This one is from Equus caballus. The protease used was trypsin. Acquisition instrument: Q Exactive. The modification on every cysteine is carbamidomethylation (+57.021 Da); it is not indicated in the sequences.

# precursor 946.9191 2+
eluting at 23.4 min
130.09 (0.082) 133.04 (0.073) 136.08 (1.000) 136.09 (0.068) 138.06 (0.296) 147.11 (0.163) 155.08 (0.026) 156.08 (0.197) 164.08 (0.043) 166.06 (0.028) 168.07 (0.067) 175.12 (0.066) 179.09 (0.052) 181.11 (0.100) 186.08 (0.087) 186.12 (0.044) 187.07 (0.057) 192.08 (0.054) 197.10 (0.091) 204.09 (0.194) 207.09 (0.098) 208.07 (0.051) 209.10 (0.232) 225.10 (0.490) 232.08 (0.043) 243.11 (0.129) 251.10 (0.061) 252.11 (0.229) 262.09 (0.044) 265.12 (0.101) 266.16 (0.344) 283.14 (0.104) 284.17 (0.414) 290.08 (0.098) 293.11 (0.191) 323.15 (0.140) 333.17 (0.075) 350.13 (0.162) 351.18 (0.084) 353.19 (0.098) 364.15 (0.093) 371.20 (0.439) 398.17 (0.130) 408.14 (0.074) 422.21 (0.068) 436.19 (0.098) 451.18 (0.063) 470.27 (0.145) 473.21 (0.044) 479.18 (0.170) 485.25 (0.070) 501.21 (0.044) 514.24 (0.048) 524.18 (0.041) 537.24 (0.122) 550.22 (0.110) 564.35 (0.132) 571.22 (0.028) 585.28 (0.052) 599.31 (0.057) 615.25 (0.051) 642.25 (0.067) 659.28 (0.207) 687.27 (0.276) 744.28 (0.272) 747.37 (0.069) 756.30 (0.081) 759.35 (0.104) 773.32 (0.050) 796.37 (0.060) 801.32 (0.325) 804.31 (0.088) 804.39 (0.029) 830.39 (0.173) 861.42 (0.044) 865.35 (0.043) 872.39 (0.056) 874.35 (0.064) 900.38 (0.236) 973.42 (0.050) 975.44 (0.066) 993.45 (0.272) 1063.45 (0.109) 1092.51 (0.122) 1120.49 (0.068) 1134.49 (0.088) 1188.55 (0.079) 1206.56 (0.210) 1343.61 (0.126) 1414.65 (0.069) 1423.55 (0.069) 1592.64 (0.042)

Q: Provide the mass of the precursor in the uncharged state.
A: 1891.824 Da; that is (m/z − 1.00728) times 2.

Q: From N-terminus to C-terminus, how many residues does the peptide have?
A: It has 16 residues.

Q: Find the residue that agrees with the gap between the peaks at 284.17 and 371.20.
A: The observed gap, 87.03, agrees with the residue mass of serine (S), 87.03.

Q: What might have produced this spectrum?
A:
* ADYEAHNVYACEVSHK (confidence 0.99)

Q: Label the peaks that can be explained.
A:
130.09 → y(1)-NH3
133.04 → imm. C(cam)
136.08 → imm. Y
147.11 → y(1)
181.11 → internal-AH-CO
187.07 → b(2)
197.10 → internal-SH-CO
207.09 → internal-SH-H2O
209.10 → internal-AH
225.10 → internal-SH
232.08 → internal-AC
252.11 → internal-HN
262.09 → internal-CE-CO
265.12 → internal-YE-CO
266.16 → y(2)-H2O
284.17 → y(2)
290.08 → internal-CE
293.11 → internal-YE
323.15 → internal-AHN
350.13 → b(3)
351.18 → internal-HNV
353.19 → y(3)-H2O
364.15 → internal-YEA
371.20 → y(3)
408.14 → internal-DYE
422.21 → internal-AHNV
451.18 → a(4)
470.27 → y(4)
479.18 → b(4)
501.21 → internal-YEAH
514.24 → internal-HNVY
524.18 → internal-YACE
550.22 → b(5)
599.31 → y(5)
659.28 → a(6)
687.27 → b(6)
759.35 → y(6)
801.32 → b(7)
830.39 → y(7)
865.35 → b(15)-NH3++
872.39 → a(8)
900.38 → b(8)
975.44 → y(8)-H2O
993.45 → y(8)
1063.45 → b(9)
1092.51 → y(9)
1134.49 → b(10)
1188.55 → y(10)-H2O
1206.56 → y(10)
1343.61 → y(11)
1414.65 → y(12)
1423.55 → b(12)
1592.64 → b(14)-NH3

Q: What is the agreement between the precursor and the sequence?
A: By calculation the m/z is 946.9152, which means an error of +4.1 ppm.

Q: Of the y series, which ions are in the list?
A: y1, y2, y3, y4, y5, y6, y7, y8, y9, y10, y11 and y12.

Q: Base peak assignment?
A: m/z 136.08, ion imm. Y, the immonium ion of tyrosine.